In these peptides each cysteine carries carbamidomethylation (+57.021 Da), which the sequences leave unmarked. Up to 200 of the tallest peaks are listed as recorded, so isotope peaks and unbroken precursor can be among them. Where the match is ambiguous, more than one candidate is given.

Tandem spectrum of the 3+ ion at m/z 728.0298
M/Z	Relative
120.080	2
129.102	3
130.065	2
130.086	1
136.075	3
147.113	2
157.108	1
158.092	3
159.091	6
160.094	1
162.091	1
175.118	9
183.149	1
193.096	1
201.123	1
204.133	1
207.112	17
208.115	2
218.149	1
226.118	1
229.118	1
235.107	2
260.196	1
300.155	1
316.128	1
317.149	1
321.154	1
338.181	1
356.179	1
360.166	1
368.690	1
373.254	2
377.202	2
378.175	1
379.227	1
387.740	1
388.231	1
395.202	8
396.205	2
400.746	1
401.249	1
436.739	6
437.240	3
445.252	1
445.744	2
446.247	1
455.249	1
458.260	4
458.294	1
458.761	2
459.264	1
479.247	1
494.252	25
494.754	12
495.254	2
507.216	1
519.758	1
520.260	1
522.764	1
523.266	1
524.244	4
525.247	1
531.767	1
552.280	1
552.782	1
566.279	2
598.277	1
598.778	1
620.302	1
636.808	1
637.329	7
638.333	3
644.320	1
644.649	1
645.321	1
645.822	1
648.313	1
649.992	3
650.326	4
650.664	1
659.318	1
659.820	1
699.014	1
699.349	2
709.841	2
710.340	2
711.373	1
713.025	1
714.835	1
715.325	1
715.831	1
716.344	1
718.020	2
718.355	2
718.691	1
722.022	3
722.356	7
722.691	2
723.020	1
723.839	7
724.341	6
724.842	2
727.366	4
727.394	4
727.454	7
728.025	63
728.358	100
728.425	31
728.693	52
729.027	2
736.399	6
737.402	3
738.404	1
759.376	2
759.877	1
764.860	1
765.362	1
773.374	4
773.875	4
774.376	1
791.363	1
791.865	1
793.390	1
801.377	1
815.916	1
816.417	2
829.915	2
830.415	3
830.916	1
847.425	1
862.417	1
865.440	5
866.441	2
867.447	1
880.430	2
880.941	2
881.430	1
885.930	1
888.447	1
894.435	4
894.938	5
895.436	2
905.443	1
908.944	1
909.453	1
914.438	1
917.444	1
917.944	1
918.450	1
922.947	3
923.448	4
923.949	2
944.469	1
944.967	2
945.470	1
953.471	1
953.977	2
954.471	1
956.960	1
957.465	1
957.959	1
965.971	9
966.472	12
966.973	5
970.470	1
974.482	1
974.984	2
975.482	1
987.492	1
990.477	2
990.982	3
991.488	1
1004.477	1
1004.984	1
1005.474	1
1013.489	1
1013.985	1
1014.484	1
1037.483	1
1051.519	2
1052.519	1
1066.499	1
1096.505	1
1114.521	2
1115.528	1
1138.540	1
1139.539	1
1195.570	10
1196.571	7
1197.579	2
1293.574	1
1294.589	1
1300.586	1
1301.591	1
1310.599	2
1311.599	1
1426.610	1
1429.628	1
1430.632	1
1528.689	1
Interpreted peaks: 120.080 = imm. F, 136.075 = imm. Y, 157.108 = y1-H2O, 158.092 = y1-NH3, 159.091 = imm. W, 160.094 = imm. W isotope, 175.118 = y1, 201.123 = EV-CO internal, 207.112 = a2, 208.115 = a2 isotope, 229.118 = EV internal, 235.107 = b2, 300.155 = IEG internal, 316.128 = WE internal, 321.154 = y2-NH3, 338.181 = y2, 378.175 = y3-NH3, 379.227 = b6++, 395.202 = y3, 396.205 = y3 isotope, 436.739 = b7++, 437.240 = b7++ isotope, 494.252 = b8++, 494.754 = b8++ isotope, 495.254 = b8++ 2nd isotope, 507.216 = y4-NH3, 522.764 = b9++, 523.266 = b9++ isotope, 524.244 = y4, 525.247 = y4 isotope, 566.279 = b10++, 620.302 = y5-NH3, 637.329 = y5, 638.333 = y5 isotope, 649.992 = y16+++, 650.326 = y16+++ isotope, 650.664 = y16+++ 2nd isotope, 659.318 = b11++, 659.820 = b11++ isotope, 699.014 = y17+++, 699.349 = y17+++ isotope, 714.835 = b12-H2O++, 715.325 = b12-NH3++, 715.831 = b12-NH3++ isotope, 722.022 = precursor-H2O+++, 722.356 = precursor-NH3+++, 722.691 = precursor-NH3+++ isotope, 723.020 = precursor-NH3+++ 2nd isotope, 723.839 = b12++, 724.341 = b12++ isotope, 724.842 = b12++ 2nd isotope, 728.025 = precursor+++, 728.358 = precursor+++ isotope, 728.693 = precursor+++ 2nd isotope, 729.027 = precursor+++ 3rd isotope, 736.399 = y6, 737.402 = y6 isotope, 738.404 = y6 2nd isotope, 764.860 = b13-NH3++, 765.362 = b13-NH3++ isotope, 773.374 = b13++, 773.875 = b13++ isotope, 774.376 = b13++ 2nd isotope, 791.363 = y13++, 791.865 = y13++ isotope, 829.915 = b14++, 830.415 = b14++ isotope, 830.916 = b14++ 2nd isotope, 847.425 = y7-H2O, 865.440 = y7, 866.441 = y7 isotope, 867.447 = y7 2nd isotope, 885.930 = b15-NH3++, 894.435 = b15++, 894.938 = b15++ isotope, 895.436 = b15++ 2nd isotope, 914.438 = b16-NH3++, 917.444 = y15-NH3++, 917.944 = y15-NH3++ isotope, 918.450 = y15-NH3++ 2nd isotope, 922.947 = b16++, 923.448 = b16++ isotope, 923.949 = b16++ 2nd isotope, 965.971 = y16-NH3++, 966.472 = y16-NH3++ isotope, 966.973 = y16-NH3++ 2nd isotope, 970.470 = b8-NH3, 974.482 = y16++, 974.984 = y16++ isotope, 975.482 = y16++ 2nd isotope, 987.492 = b8, 1004.477 = b17++, 1004.984 = b17++ isotope, 1051.519 = y8, 1052.519 = y8 isotope, 1114.521 = b10-NH3, 1115.528 = b10-NH3 isotope, 1138.540 = y9, 1139.539 = y9 isotope, 1195.570 = y10, 1196.571 = y10 isotope, 1197.579 = y10 2nd isotope, 1293.574 = y11-NH3, 1310.599 = y11, 1311.599 = y11 isotope
Peptide call: SFPIRRDDGSWEVIEGYR [99%]
Calculated monoisotopic mass: 2181.0603 Da
Mass error: +3.3 ppm
Intensity explained: 78%
Bonds covered: 15 of 17

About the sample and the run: Organism: Homo sapiens. Sample conditions: clinical group: histologically normal; time: fetal; material: liver; extract: basic reversed-phase peptide fractionation; method: basic reversed-phase fractionation, LTQ Orbitrap Elite; fraction: 15. MS/MS fragmentation: HCD.